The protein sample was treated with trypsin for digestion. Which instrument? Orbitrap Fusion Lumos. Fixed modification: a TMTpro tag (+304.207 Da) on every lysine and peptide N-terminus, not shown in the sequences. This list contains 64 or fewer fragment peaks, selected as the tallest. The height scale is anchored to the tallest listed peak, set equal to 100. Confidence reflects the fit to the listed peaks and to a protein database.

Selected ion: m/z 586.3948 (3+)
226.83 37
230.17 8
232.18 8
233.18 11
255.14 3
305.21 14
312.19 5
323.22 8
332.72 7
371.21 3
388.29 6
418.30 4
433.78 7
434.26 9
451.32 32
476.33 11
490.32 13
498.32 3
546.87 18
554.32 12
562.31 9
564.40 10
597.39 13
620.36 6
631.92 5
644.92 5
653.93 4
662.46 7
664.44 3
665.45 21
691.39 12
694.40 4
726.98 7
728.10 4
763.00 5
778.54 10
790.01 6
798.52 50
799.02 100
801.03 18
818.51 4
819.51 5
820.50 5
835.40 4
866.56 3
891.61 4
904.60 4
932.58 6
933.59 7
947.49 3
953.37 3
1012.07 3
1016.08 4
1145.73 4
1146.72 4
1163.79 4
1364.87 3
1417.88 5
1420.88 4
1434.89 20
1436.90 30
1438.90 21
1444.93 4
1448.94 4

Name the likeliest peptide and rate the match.
* EKLITLK: 90%
* EKILTLK: 5%
I/L variants: identical fragment masses.

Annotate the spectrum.
tag ion 305.21, b(2)^2 433.78, b(1) 434.26, y(1) 451.32, b(3)^2 490.32, b(4)^2 546.87, y(2) 564.40, b(5)^2 597.39, b(6)-H2O^2 644.92, b(6)^2 653.93, y(6)^2 662.46, y(3) 665.45, y(4) 778.54, b(2) 866.56, y(5) 891.61

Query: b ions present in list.
b1, b2, b3, b4, b5 and b6.

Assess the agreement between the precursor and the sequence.
The mass error is -1.0 ppm, as the calculated m/z is 586.3954.